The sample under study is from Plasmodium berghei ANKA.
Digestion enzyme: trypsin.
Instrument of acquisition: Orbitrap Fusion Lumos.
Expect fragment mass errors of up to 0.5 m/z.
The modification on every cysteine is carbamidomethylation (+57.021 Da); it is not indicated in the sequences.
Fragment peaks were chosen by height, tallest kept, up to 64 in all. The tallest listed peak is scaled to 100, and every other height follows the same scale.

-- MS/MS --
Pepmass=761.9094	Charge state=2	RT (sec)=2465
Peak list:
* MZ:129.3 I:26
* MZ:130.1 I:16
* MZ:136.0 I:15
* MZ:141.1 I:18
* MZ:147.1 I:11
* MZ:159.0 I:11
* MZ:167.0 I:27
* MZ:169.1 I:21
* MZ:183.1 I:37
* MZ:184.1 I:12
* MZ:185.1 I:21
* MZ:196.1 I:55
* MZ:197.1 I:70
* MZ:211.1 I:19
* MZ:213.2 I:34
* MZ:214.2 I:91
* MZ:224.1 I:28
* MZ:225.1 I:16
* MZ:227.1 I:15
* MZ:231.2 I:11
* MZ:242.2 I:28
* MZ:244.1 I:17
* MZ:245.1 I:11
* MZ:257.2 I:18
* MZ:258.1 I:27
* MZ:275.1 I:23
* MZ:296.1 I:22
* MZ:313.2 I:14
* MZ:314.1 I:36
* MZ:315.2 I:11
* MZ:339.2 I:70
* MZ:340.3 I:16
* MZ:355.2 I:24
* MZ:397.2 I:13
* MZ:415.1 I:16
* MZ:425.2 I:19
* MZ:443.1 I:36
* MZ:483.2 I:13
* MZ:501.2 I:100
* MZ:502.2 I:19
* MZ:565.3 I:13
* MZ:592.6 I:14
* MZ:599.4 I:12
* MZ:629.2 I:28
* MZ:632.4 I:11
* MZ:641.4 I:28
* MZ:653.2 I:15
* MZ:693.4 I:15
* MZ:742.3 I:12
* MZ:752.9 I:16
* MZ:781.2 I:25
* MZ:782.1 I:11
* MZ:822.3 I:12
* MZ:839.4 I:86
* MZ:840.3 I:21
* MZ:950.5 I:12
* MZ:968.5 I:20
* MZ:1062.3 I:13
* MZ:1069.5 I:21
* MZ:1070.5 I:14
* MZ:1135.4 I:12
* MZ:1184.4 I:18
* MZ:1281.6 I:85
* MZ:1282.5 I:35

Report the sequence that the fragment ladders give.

A precursor at m/z 761.9094 with charge 2+ means a neutral mass of 1521.804 Da.

The y ions, taken from the C-terminus, build up from water plus a proton (19.018):
y1 147.1: +128.1 = K/Q
y2 275.1: +128.0 = K/Q
y4 501.2: +226.1 = a gap consistent with E + P, or L/I + L/I
y5 629.2: +128.0 = K/Q
y6 742.3: +113.1 = L/I
y7 839.4: +97.1 = P
y8 968.5: +129.1 = E
y9 1069.5: +101.0 = T
y10 1184.4: +114.9 = D
y11 1281.6: +97.2 = P
What is left from the last y ion to MH+: 241.2 = a gap consistent with K/Q + L/I

b ladder, read from the N-terminal end, beginning with a proton (1.007):
b2 242.2: +241.2 = a gap consistent with K/Q + L/I
b3 339.2: +97.0 = P
b ion 781.2: +442.0 = an unread stretch

So far the sequence reads [241.2 Da]PDTEPL(K/Q)[226.1 Da](K/Q)(K/Q), with masses in place of the unread parts. L is written for L/I.

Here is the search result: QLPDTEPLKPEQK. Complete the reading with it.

QL weighs 241.143, for the gap of 241.2.
PE weighs 226.095, for the gap of 226.1.
The peptide's calculated mass is 1521.804 Da.

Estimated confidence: high
Identified fragments: 147.1 y1 | 214.2 a2 | 224.1 b2-H2O | 242.2 b2 | 257.2 y2-H2O | 275.1 y2 | 339.2 b3 | 483.2 y4-H2O | 501.2 y4 | 502.2 y4 isotope | 629.2 y5 | 641.4 y11(2+) | 742.3 y6 | 752.9 parent-H2O(2+) | 781.2 b7 | 782.1 b7 isotope | 839.4 y7 | 840.3 y7 isotope | 950.5 y8-H2O | 968.5 y8 | 1069.5 y9 | 1070.5 y9 isotope | 1184.4 y10 | 1281.6 y11 | 1282.5 y11 isotope